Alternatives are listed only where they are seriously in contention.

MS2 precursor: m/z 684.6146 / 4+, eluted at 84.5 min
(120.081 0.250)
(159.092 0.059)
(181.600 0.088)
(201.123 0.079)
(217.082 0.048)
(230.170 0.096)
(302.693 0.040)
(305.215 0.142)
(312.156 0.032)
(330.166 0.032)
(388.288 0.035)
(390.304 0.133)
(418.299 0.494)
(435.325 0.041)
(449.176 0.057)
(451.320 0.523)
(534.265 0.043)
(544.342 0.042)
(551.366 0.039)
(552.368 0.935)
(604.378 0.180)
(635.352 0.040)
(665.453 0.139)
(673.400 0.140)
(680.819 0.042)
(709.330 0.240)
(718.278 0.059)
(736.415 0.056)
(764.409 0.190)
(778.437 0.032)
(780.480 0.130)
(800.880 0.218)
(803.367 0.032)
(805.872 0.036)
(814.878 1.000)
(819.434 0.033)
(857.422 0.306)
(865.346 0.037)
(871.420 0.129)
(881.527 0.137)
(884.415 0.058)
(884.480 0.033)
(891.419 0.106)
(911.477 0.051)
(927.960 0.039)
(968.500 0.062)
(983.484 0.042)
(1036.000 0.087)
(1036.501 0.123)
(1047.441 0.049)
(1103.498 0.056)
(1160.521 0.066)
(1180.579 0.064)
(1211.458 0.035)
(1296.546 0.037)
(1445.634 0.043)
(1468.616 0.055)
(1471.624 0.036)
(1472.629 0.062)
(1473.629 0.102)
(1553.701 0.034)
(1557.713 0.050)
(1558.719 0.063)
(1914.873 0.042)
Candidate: not identified
Neutral mass: 2734.429 Da

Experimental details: Material from Mus musculus was analysed. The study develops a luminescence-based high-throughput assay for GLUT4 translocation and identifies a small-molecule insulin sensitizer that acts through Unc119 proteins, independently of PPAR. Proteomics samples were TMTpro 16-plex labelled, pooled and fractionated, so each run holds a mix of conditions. Experimental condition: multiplex: pooled TMTpro-16plex channels of mixed experimental conditions. Cleavage enzyme: trypsin. The instrument in this experiment was Orbitrap Eclipse; ions were fragmented by HCD.